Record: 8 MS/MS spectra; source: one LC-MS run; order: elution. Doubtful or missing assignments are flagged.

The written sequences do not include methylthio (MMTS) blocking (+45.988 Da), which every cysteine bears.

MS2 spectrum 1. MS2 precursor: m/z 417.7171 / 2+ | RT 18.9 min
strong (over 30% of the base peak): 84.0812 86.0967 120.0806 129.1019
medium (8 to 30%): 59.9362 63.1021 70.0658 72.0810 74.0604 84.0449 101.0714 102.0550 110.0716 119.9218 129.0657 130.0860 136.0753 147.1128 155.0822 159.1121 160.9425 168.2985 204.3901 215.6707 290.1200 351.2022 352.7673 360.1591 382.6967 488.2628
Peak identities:
* 84.0812 = imm K-NH3
* 101.0714 = a(2)+
* 110.0716 = imm H
* 120.0806 = imm F
* 129.0657 = b(2)+
* 129.1019 = y(1)-H2O+
* 130.0860 = y(1)-NH3+
* 147.1128 = y(1)+
* 351.2022 = y(3)+
* 488.2628 = y(4)+
Proposed peptide: AGAFHFGK
Estimated probability: 75%
Other possibilities: -

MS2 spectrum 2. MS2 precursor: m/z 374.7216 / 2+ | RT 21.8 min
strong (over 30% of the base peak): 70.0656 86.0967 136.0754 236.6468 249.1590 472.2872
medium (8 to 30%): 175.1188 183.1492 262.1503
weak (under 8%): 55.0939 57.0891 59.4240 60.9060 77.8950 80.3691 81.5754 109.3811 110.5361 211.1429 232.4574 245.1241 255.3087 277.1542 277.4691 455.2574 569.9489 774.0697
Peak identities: no assignments
Proposed peptide: unknown

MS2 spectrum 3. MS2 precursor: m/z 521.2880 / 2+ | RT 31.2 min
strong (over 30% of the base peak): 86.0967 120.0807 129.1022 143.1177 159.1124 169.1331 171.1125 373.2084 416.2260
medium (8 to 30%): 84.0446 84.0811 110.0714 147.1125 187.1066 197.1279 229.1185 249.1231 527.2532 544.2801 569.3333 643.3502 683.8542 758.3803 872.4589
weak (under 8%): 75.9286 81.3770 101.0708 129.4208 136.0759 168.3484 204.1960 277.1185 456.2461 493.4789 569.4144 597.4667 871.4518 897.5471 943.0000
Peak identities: no assignments
Proposed peptide: unassigned

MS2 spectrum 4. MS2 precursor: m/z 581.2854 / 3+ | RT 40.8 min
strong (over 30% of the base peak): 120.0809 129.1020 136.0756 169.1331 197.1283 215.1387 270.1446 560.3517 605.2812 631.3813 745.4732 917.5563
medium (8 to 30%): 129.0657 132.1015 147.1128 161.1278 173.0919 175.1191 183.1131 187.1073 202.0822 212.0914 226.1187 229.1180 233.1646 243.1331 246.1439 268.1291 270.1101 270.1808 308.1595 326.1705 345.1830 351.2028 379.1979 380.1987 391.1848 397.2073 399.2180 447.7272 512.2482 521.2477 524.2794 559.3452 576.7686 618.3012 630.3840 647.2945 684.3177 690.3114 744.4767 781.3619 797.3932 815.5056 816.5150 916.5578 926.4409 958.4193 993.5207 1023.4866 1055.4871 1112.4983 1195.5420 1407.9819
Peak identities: no assignments
Proposed peptide: no reliable match

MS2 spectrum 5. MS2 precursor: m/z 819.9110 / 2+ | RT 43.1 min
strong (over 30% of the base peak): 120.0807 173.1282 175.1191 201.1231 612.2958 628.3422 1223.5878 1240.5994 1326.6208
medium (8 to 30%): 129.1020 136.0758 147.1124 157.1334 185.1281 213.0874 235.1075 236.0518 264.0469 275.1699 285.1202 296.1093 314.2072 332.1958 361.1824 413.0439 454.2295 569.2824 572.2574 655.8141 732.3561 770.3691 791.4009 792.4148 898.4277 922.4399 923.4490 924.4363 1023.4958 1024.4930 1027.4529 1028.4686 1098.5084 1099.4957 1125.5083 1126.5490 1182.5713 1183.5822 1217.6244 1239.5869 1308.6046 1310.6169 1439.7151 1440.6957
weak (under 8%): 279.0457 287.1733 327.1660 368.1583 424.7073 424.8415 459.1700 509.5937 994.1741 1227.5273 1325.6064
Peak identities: no assignments
Proposed peptide: none found

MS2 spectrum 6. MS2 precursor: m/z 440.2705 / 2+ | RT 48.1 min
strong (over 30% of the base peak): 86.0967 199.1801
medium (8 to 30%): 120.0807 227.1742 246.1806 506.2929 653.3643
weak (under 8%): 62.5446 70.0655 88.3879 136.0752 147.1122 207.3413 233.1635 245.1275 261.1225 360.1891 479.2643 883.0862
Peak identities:
* 70.0655 = imm P
* 86.0967 = imm L/I
* 120.0807 = imm F
* 136.0752 = imm Y
* 147.1122 = y(1)+
* 199.1801 = a(2)+
* 227.1742 = b(2)+
* 245.1275 = internal FP
* 246.1806 = y(2)+
* 261.1225 = internal PY
* 360.1891 = internal PYV
* 506.2929 = y(4)+
* 653.3643 = y(5)+
Proposed peptide: LIFPYVK
Estimated probability: 65%
Other possibilities: -

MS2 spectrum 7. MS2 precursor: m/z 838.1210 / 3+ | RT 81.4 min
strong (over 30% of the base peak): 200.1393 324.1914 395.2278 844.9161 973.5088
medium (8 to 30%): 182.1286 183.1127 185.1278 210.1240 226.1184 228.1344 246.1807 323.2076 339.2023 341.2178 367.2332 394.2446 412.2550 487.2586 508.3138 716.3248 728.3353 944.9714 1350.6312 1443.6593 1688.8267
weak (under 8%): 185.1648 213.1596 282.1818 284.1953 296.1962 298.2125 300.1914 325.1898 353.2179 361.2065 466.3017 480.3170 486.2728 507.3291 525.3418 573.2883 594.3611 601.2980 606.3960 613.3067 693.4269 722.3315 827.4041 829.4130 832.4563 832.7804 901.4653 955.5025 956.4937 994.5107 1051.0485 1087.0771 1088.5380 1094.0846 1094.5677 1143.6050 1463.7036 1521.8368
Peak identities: no assignments
Proposed peptide: unknown

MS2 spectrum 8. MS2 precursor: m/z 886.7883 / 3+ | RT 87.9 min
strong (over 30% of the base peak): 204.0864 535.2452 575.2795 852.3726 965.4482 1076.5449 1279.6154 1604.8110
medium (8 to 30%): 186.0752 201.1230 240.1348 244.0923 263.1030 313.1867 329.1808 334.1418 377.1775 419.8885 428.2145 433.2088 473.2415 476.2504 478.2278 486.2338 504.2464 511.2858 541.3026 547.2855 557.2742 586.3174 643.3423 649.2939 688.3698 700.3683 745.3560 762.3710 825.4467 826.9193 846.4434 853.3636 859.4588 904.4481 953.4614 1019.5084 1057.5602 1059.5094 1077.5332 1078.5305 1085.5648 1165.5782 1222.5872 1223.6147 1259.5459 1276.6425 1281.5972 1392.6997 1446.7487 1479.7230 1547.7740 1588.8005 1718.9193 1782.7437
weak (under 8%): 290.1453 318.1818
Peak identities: no assignments
Proposed peptide: not identified

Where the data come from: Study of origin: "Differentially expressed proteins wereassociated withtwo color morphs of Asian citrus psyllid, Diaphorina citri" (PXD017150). The sample was obtained from Diaphorina citri. Digestion of the proteins employed trypsin. Source instrument: Q Exactive.